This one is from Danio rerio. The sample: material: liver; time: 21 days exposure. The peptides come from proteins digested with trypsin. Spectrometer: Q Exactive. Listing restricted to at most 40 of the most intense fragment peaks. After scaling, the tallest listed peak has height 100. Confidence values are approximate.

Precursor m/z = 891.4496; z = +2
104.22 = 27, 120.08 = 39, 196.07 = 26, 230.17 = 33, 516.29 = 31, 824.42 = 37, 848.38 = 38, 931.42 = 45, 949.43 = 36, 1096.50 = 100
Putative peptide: [TMT6plex]-SGETEDTFIADLVVG (tentative)
Fragment annotation:
120.08	imm F
230.17	cleaved tag
848.38	b6
931.42	b7-H2O
949.43	b7
1096.50	b8